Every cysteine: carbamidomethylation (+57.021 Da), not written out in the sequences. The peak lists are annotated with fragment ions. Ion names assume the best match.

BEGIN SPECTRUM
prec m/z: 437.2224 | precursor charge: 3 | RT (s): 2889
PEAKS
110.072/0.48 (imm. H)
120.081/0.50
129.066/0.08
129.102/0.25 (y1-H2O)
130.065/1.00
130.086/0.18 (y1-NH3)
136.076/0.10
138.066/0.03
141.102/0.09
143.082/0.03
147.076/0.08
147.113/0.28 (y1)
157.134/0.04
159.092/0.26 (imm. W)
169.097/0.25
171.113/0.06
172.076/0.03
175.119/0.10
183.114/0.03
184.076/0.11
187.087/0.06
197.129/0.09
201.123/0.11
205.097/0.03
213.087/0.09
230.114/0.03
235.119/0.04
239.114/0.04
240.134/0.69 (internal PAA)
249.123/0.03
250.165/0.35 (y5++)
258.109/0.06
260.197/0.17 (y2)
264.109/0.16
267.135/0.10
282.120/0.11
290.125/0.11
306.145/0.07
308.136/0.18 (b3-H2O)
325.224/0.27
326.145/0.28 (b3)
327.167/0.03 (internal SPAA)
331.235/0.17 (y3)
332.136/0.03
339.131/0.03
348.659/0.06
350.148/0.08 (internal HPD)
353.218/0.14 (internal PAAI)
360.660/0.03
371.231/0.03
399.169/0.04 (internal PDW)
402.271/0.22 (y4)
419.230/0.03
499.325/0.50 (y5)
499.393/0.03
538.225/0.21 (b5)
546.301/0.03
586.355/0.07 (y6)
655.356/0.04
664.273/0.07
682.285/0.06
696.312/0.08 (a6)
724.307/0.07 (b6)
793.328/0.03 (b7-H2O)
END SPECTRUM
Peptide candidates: {"STHPDWSPAAIK": "firm"}
Calculated mass: 1308.6463 Da
Precursor error: -0.7 ppm
Explained intensity: 52%
Bond coverage: 8 of 11
Measured neutral mass: 1308.645 Da

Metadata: The sample was prepared from Solanum lycopersicum. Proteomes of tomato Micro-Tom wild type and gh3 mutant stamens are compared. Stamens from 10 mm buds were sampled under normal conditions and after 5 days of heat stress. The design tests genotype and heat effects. Conditions of this sample: strain: Micro-Tom; material: stamens from 10 mm floral buds. Digestion enzyme: trypsin. The measurements were made on Q Exactive.